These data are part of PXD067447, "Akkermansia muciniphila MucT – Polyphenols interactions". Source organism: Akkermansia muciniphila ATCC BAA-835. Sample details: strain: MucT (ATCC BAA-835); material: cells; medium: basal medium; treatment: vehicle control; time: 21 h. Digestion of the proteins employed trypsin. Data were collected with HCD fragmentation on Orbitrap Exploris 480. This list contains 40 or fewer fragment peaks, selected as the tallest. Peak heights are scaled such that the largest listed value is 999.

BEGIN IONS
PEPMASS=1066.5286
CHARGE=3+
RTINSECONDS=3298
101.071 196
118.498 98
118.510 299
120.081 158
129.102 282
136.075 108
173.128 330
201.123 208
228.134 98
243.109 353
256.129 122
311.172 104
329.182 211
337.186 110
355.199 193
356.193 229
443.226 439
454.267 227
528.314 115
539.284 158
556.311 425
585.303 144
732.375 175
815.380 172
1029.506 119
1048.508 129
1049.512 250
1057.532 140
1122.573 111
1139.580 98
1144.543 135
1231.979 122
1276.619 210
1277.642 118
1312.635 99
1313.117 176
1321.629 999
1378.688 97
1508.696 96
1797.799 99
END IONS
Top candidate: TVQNIPASVVMFIDSSTMGYQICNHINSK
Assignment confidence: good
Chemical formula: C138H221N37O44S3; Theoretical neutral mass: 3196.5355 Da; Mass error: +8.9 ppm; Cleavages seen: 9 of 28; From protein: Transcriptional regulator, DeoR family (Amuc_0468, B2UNT6); Protein's organism: Akkermansia muciniphila; Residues the ladder does not order: T1-V2, P6-V9, V10-I13, D14-S16, T17-M18, G19-I22, C23-K29
Interpreted peaks:
imm Q	101.071
imm F	120.081
y_1-H2O	129.102
imm Y	136.075
a_2	173.128
b_2	201.123
internal-VQ	228.134
internal-QN	243.109
internal-PAS	256.129
b_3-H2O	311.172
b_3	329.182
internal-PASV	355.199
internal-QNI	356.193
b_4	443.226
internal-PASVV	454.267
a_5	528.314
b_5-NH3	539.284
b_5	556.311
y_7	815.380
y_20(2+)	1144.543
y_11	1276.619
y_24-H2O(2+)	1312.635
y_24-NH3(2+)	1313.117
y_24(2+)	1321.629
y_13	1508.696
y_16	1797.799